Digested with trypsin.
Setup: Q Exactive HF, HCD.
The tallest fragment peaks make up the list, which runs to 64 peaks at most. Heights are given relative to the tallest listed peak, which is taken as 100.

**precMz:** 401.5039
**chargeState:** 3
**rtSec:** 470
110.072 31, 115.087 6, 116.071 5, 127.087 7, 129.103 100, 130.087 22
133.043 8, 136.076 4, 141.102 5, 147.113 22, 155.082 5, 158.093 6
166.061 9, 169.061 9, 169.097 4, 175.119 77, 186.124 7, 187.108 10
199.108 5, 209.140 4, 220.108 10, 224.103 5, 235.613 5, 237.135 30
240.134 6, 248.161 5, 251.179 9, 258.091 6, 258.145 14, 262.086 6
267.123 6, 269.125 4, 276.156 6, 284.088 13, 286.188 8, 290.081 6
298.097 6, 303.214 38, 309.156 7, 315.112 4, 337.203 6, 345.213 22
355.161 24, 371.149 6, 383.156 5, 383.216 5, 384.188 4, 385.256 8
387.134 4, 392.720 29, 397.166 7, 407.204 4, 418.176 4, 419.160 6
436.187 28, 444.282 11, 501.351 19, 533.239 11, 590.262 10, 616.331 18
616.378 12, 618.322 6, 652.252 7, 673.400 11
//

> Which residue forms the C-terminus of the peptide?
K, lysine.

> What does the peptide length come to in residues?
Residues: 10.

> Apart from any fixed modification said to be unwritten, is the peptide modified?
The answer is yes: carbamidomethylation on C3 and carbamidomethylation on C8.

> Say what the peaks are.
m/z 147.113: y(1)
m/z 276.156: y(2)
m/z 436.187: y(3)
m/z 533.239: y(4)
m/z 267.123: y(4)++
m/z 590.262: y(5)
m/z 237.135: b(2)
m/z 397.166: b(3)
m/z 129.103: y(1)-H2O
m/z 130.087: y(1)-NH3
m/z 258.145: y(2)-H2O
m/z 418.176: y(3)-H2O
m/z 419.160: y(3)-NH3
m/z 652.252: b(6)-H2O
m/z 209.140: a(2)
m/z 315.112: internal GPC(cam)
m/z 387.134: internal PC(cam)E
m/z 110.072: imm(H)
m/z 133.043: imm(C(cam))

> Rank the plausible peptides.
  VHC(cam)TDGPC(cam)EK (confidence 99%)

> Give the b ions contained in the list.
b2 and b3.